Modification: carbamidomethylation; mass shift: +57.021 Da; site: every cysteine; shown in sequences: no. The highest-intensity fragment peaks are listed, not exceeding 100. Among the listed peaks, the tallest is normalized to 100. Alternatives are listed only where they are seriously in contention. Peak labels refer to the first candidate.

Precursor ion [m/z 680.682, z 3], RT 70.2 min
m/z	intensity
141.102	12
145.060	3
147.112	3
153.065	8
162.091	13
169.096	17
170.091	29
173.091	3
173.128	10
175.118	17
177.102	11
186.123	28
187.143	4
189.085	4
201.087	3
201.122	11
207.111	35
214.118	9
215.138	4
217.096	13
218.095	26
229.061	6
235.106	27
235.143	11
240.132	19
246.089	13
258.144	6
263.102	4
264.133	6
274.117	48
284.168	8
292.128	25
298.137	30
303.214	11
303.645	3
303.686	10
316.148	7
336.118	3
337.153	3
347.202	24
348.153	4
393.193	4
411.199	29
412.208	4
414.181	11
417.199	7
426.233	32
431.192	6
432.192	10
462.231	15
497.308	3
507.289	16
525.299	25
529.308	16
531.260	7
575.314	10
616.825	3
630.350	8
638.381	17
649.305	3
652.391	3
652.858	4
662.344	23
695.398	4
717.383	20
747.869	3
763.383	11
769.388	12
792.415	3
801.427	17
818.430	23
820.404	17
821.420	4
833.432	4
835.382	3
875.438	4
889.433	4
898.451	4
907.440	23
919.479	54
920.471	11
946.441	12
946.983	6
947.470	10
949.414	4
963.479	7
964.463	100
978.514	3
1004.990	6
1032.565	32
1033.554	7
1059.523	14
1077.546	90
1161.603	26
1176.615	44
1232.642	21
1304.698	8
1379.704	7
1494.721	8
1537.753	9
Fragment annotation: 964.463: y10, 1077.546: y11, 274.117: b3-H2O, 1176.615: y12, 207.111: a2, 426.233: internal PAEK, 298.137: internal PAE, 235.106: b2, 525.299: internal PAEKV, 292.128: b3, 347.202: y3, 662.344: y6, 907.440: y9, 717.383: y14^2+, 240.132: internal EK-H2O, 801.427: y16^2+, 820.404: y8, 169.096: internal PA, 175.118: y1, 638.381: internal PAEKVI, 462.231: y4, 217.096: b2-H2O, 141.102: internal PA-CO, 201.122: internal SL, 763.383: y7, 173.128: internal SL-CO, 575.314: y5, 1304.698: y13, 316.148: internal SLD, 417.199: internal TSLD, 963.479: b9, 258.144: internal EK, 946.983: y19^2+, 264.133: a3, 652.858: y13^2+, 889.433: y9-H2O, 189.085: internal TS, 201.087: internal AE, 145.060: internal SG, 792.415: y16-H2O^2+, 173.091: internal TA
Plausible peptides:
#1 FSGFPAEKVIGSGTSLDTAR: 99%
Modified residues: none | Chemical formula: C90H142N24O30 | Explained intensity: 56% | Bonds covered: 17 of 19 | Protein match: L-lactate dehydrogenase (ldh, P26283) | Protein's organism: Streptococcus mutans | Observed mass: 2039.024 Da | Residues whose order the peaks leave open: P5-A6, T18-A19

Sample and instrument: The sample comes from Streptococcus mutans serotype C. Recorded for this sample: material: cytoplasmic membrane; medium: Terleckyj defined medium; genotype: wild type. Proteins were cut into peptides with trypsin. Instrument = Q Exactive HF.